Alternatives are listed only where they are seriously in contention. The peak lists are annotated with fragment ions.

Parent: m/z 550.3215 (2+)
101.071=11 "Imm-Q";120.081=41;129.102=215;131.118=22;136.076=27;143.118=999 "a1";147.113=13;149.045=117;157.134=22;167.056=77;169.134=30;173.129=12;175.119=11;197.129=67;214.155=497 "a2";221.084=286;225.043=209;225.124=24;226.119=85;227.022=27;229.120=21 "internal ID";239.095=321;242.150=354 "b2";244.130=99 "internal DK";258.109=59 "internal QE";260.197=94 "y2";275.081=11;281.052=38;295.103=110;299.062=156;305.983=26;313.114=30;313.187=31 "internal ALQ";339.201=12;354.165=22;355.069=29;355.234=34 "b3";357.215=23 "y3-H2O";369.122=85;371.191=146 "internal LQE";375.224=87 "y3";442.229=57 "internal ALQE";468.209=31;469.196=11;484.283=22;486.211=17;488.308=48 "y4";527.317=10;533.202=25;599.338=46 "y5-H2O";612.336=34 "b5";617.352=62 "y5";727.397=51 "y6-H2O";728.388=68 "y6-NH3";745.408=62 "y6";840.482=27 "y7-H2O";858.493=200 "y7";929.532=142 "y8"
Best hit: (+57.02)-LALQEIDKL
Confidence: probable, 85%
Alternative assignments: anything else (outside chance, 15%)
Modifications: carbamidomethylation on the N-terminus
Formula: C49H86N12O16
Matched intensity: 59%
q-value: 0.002
From protein: Phage-related cell wall hydrolase (Endolysin) (CD630_18980, Q187L1)
Species: Clostridioides difficile

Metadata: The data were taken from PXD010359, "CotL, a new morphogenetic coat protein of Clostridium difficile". organism=Clostridioides difficile 630. Sample conditions: strain: 630; material: spores; extract: total spore proteins, urea 8 M. Cleaved with trypsin. Setup: Q Exactive HF, HCD.